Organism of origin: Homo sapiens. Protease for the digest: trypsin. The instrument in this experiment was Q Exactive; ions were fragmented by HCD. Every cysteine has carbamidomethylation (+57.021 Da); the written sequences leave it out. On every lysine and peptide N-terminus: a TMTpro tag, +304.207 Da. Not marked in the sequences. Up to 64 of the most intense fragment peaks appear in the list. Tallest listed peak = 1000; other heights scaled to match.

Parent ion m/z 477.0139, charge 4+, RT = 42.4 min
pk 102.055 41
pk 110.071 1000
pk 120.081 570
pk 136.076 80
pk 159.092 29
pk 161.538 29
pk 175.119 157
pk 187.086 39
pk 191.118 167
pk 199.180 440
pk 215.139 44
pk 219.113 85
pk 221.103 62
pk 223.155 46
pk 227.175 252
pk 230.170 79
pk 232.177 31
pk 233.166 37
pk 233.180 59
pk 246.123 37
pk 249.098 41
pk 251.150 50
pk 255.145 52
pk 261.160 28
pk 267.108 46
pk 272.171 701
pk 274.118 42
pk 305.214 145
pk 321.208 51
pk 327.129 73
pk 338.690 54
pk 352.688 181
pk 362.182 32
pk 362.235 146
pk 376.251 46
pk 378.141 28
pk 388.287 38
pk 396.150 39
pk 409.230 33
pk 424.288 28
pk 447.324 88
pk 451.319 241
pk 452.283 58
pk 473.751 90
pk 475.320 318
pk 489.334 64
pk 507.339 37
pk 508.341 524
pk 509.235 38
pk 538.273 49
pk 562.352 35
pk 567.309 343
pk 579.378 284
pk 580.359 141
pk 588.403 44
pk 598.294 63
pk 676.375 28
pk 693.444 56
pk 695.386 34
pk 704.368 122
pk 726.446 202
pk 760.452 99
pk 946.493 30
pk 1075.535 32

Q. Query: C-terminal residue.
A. Lysine, symbol K.

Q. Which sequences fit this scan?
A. FDHLEEHLEK
Estimated confidence: secure
Lower-ranked matches: none

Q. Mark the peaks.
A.
451.319: y1
580.359: y2
693.444: y3
452.283: b1
567.309: b2
704.368: b3
352.688: b3++
409.230: b4++
946.493: b5
473.751: b5++
1075.535: b6
538.273: b6++
562.352: y2-H2O
424.288: a1
676.375: a3
378.141: int(EEH-H2O)
396.150: int(EEH)
509.235: int(HLEE)
102.055: immonium E
110.071: immonium H
120.081: immonium F
305.214: tag ion

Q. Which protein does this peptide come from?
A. Mediator of RNA polymerase II transcription subunit 10 (MED10, Q9BTT4), residues 5 to 14.

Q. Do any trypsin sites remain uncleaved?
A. No missed cleavages.

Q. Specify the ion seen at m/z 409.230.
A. The peak at m/z 409.230 belongs to b4++, i.e. the first 4 residues (FDHL), charge 2+.

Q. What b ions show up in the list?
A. b1, b2, b3, b4, b5 and b6.